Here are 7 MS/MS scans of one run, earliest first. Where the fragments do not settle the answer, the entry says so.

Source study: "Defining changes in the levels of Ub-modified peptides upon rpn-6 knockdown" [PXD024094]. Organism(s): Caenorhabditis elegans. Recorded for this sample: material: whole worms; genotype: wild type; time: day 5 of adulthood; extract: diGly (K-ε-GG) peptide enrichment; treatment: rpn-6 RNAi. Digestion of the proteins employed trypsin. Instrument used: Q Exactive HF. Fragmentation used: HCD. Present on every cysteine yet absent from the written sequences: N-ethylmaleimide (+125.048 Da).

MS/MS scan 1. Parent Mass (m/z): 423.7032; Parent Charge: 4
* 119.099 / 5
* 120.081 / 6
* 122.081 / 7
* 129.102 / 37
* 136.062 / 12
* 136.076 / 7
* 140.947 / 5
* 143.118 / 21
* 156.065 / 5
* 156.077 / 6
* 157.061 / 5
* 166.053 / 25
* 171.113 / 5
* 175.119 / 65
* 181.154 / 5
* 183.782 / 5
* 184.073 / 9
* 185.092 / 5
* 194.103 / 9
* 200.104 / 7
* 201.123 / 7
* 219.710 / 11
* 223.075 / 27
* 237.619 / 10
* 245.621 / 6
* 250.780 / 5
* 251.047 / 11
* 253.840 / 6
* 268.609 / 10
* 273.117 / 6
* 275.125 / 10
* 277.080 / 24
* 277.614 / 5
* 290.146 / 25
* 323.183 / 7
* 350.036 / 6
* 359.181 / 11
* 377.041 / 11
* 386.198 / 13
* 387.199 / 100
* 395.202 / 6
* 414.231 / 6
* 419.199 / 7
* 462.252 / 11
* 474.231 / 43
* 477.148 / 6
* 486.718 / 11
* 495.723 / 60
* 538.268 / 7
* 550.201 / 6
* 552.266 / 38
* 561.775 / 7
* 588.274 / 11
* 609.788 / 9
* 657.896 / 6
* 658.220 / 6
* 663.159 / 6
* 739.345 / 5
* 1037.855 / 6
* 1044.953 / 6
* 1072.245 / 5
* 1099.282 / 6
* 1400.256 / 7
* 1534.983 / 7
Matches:
#1 HHKK(+114.04)DDDLNSPDR via the M+1 peak (prob. 0.60)
#2 HHK(+114.04)KDDDLNSPDR via the M+1 peak (prob. 0.35)
Too few site-determining ions to place the modification firmly.
Explained peaks, taking the likeliest candidate:
- 175.119: y1
- 290.146: y2
- 387.199: y3
- 194.103: y3²⁺
- 474.231: y4
- 237.619: y4²⁺
- 588.274: y5
- 275.125: b2
- 323.183: b4²⁺
- 495.723: b7²⁺
- 552.266: b8²⁺
- 273.117: y2-NH3
- 486.718: b7-H2O²⁺
- 419.199: precursor-NH3⁴⁺
- 185.092: SP internal

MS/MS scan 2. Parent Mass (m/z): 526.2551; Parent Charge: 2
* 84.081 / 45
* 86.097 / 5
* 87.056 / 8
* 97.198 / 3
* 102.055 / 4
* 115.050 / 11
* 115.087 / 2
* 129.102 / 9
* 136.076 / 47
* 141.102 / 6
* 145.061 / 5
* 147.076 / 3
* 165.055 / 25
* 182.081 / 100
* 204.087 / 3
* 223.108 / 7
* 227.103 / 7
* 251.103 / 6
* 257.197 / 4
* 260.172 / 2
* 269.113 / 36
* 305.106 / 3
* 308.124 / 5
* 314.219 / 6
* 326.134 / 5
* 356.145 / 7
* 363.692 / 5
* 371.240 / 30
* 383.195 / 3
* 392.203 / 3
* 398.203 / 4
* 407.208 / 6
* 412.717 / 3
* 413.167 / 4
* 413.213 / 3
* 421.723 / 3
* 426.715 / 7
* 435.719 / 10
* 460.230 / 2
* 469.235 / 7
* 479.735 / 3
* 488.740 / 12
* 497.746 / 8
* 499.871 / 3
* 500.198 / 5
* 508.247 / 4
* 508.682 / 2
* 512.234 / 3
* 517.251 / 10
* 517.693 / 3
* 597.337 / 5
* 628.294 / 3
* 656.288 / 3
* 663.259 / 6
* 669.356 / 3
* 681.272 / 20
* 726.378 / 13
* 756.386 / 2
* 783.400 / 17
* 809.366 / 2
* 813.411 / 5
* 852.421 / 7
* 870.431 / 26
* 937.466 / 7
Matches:
#1 KK(+114.04)PEEGSY (prob. 0.90)
#2 K(+114.04)KPEEGSY (prob. 0.10)
Too few site-determining ions to place the modification firmly.
Explained peaks, taking the likeliest candidate:
- 182.081: y1
- 269.113: y2
- 326.134: y3
- 681.272: y6
- 371.240: b2
- 597.337: b4
- 726.378: b5
- 363.692: b5²⁺
- 783.400: b6
- 392.203: b6²⁺
- 870.431: b7
- 435.719: b7²⁺
- 251.103: y2-H2O
- 308.124: y3-H2O
- 663.259: y6-H2O
- 383.195: b6-H2O²⁺
- 852.421: b7-H2O
- 426.715: b7-H2O²⁺
- 517.251: precursor-H2O²⁺
- 145.061: GS internal
- 227.103: PE internal
- 356.145: PEE internal
- 413.167: PEEG internal
- 500.198: PEEGS internal
- 84.081: Imm-K-NH3
- 102.055: Imm-E
- 136.076: Imm-Y

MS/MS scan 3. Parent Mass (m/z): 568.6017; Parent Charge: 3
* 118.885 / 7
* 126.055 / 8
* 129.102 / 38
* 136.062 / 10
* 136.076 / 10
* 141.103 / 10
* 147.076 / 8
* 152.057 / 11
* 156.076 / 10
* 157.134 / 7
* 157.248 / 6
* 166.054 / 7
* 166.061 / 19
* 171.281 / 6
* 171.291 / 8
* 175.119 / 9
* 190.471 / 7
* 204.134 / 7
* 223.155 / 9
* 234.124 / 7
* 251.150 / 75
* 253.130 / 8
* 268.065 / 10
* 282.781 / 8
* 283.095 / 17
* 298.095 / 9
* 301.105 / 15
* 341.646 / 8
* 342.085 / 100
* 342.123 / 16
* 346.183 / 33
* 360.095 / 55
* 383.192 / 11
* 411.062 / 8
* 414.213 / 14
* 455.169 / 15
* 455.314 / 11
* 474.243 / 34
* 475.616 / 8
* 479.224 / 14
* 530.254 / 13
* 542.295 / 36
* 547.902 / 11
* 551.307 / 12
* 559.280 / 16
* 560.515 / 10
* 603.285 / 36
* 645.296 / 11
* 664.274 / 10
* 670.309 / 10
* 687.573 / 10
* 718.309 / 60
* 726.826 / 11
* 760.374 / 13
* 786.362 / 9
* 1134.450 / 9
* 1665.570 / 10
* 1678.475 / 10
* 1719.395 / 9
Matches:
#1 LHYSGGQK(+114.04)DEQGNR via the M+1 peak (prob. 0.99)
Explained peaks:
- 175.119: y1
- 346.183: y3
- 474.243: y4
- 603.285: y5
- 718.309: y6
- 645.296: y11²⁺
- 726.826: y12²⁺
- 251.150: b2
- 414.213: b3
- 670.309: b11-H2O²⁺
- 223.155: a2
- 136.076: Imm-Y

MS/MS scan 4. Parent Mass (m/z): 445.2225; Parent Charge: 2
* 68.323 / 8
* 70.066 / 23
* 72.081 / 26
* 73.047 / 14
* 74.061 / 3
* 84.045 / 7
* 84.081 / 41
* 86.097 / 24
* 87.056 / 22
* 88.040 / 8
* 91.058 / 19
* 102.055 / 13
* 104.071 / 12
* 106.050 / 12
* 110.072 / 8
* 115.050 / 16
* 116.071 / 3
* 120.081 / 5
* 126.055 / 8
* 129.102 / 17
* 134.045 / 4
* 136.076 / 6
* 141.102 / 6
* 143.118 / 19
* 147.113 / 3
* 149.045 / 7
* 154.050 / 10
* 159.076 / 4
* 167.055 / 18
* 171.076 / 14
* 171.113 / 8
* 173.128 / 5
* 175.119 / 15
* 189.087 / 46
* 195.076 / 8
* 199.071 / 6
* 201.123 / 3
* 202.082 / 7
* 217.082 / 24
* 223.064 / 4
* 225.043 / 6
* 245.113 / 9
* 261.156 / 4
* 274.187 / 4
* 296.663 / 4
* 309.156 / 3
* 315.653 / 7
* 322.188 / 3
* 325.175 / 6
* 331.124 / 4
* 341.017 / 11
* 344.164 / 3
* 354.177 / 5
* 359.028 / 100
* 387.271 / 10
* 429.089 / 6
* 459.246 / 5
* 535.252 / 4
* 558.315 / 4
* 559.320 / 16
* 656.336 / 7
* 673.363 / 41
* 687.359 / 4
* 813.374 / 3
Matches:
#1 SENGDLVR (prob. 0.98)
Explained peaks:
- 175.119: y1
- 274.187: y2
- 387.271: y3
- 559.320: y5
- 673.363: y6
- 217.082: b2
- 331.124: b3
- 656.336: y6-NH3
- 199.071: b2-H2O
- 189.087: a2
- 72.081: Imm-V
- 84.045: Imm-E-H2O
- 86.097: Imm-L/I
- 87.056: Imm-N
- 88.040: Imm-D
- 102.055: Imm-E

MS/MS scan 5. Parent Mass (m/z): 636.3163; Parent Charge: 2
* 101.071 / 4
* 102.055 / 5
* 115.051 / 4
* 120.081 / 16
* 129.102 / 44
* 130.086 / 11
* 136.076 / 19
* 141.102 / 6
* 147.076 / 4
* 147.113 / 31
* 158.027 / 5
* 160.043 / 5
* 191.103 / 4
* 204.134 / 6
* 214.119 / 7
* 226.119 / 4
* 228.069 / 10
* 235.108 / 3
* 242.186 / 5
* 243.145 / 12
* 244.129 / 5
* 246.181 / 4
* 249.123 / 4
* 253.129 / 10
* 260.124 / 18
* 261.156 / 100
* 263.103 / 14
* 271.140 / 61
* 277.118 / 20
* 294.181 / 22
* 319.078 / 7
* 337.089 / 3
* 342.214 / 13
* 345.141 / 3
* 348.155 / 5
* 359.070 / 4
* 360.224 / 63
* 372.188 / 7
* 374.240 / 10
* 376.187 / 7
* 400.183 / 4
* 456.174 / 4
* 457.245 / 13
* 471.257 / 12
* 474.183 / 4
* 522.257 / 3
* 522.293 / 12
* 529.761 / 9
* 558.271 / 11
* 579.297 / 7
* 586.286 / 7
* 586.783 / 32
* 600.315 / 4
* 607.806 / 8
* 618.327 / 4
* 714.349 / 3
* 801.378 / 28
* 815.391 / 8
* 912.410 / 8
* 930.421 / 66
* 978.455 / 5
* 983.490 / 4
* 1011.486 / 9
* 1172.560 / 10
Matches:
#1 VK(+114.04)ESQEYFK (prob. 0.99)
Explained peaks:
- 147.113: y1
- 294.181: y2
- 457.245: y3
- 586.286: y4
- 714.349: y5
- 801.378: y6
- 930.421: y7
- 1172.560: y8
- 586.783: y8²⁺
- 342.214: b2
- 471.257: b3
- 815.391: b6
- 978.455: b7
- 129.102: y1-H2O
- 130.086: y1-NH3
- 912.410: y7-H2O
- 345.141: ESQ internal
- 474.183: ESQE internal
- 101.071: Imm-Q
- 102.055: Imm-E
- 120.081: Imm-F
- 136.076: Imm-Y

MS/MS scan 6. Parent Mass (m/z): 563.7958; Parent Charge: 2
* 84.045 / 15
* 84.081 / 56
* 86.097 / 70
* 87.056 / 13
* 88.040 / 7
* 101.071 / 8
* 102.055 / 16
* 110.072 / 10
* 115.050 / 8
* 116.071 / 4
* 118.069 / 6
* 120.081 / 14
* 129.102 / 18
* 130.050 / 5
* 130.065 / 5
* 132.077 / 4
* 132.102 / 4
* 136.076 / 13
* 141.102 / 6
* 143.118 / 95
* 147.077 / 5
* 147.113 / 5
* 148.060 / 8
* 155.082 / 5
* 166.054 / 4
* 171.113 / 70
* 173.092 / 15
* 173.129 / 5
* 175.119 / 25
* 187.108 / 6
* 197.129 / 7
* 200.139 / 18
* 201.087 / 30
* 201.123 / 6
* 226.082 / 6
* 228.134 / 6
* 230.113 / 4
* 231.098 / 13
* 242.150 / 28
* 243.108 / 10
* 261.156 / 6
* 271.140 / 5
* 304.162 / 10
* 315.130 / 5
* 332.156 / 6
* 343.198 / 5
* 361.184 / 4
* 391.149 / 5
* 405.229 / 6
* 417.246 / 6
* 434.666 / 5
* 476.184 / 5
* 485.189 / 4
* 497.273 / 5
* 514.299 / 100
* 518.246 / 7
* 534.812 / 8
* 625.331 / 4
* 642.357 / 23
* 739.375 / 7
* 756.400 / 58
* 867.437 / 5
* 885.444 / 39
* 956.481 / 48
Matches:
#1 GLAENQPLER (prob. 0.99)
Explained peaks:
- 175.119: y1
- 304.162: y2
- 417.246: y3
- 514.299: y4
- 642.357: y5
- 756.400: y6
- 885.444: y7
- 956.481: y8
- 171.113: b2
- 242.150: b3
- 497.273: y4-NH3
- 625.331: y5-NH3
- 739.375: y6-NH3
- 867.437: y7-H2O
- 143.118: a2
- 173.092: AE-CO internal
- 201.087: AE internal
- 243.108: NQ internal
- 315.130: AEN internal
- 84.045: Imm-E-H2O
- 86.097: Imm-L/I
- 87.056: Imm-N
- 101.071: Imm-Q
- 102.055: Imm-E

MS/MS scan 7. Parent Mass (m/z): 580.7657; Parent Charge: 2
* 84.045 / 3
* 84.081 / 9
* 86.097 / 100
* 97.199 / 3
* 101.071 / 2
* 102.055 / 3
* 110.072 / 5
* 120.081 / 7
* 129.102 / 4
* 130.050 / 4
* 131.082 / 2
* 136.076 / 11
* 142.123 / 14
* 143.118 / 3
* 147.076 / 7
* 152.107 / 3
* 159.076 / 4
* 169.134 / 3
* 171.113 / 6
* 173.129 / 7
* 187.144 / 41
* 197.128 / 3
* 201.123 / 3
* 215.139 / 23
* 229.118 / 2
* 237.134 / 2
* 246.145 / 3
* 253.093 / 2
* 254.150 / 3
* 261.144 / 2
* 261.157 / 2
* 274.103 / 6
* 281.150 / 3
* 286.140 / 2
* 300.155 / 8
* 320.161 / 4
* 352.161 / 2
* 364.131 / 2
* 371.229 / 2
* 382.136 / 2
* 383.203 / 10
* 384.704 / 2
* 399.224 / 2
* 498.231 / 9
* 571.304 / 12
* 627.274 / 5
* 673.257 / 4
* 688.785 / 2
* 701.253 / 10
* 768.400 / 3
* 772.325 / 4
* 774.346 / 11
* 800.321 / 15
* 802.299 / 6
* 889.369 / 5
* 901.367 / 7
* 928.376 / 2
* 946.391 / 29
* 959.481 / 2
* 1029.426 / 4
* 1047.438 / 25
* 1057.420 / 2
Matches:
#1 ITGDFEDHVQ (prob. 0.99)
Explained peaks:
- 147.076: y1
- 246.145: y2
- 383.203: y3
- 498.231: y4
- 627.274: y5
- 774.346: y6
- 889.369: y7
- 946.391: y8
- 1047.438: y9
- 215.139: b2
- 130.050: y1-NH3
- 229.118: y2-NH3
- 928.376: y8-H2O
- 1029.426: y9-H2O
- 197.128: b2-H2O
- 254.150: b3-H2O
- 187.144: a2
- 131.082: TG-CO internal
- 159.076: TG internal
- 237.134: HV internal
- 253.093: DH internal
- 274.103: TGD internal
- 352.161: DHV internal
- 382.136: EDH internal
- 84.045: Imm-E-H2O
- 86.097: Imm-L/I
- 101.071: Imm-Q
- 102.055: Imm-E
- 110.072: Imm-H
- 120.081: Imm-F